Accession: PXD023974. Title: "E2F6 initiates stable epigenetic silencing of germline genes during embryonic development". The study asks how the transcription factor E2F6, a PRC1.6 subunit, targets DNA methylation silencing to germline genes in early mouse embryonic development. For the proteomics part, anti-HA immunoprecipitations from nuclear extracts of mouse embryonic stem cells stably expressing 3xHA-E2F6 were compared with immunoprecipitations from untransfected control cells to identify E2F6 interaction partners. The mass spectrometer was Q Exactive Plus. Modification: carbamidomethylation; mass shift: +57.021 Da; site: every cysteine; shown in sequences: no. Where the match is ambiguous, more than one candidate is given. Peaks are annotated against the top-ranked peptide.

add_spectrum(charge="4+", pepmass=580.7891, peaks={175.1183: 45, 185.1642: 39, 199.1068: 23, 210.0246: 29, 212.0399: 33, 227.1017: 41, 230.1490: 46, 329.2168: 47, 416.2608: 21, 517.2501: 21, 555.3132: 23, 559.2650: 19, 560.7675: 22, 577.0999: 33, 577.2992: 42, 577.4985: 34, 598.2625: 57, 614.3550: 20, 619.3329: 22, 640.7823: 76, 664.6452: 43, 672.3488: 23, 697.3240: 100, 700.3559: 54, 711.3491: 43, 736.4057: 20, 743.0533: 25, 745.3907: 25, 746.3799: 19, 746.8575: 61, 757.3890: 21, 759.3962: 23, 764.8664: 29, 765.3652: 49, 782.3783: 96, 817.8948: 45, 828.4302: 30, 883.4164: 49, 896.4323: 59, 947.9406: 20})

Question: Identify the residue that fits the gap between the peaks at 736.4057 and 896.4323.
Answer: The gap comes to 160.0266. The residue that fits is cysteine (C) with carbamidomethylation, residue mass 160.0306.

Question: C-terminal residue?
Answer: R (arginine).

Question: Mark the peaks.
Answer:
175.12: y1
199.11: int. PE-CO
227.10: int. PE
230.15: b2
329.22: b3
517.25: y8++
555.31: b5
560.77: y9++
640.78: y10++
664.65: y17+++
697.32: y11++
736.41: y6
746.86: y12++
757.39: b7
782.38: y13++
817.89: y14++
828.43: b8
883.42: y15++
896.43: y7
947.94: y16++

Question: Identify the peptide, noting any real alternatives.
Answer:
  TKVPEMAAVLCSHCGQTFKR, probability 0.99

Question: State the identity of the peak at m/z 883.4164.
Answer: Ion: y15++. m/z: 883.4164. Corresponds to the last 15 residues (MAAVLCSHCGQTFKR), charge 2+.

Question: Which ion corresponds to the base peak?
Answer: m/z 697.3240 is identified as y11++, representing the last 11 residues (LCSHCGQTFKR), charge 2+.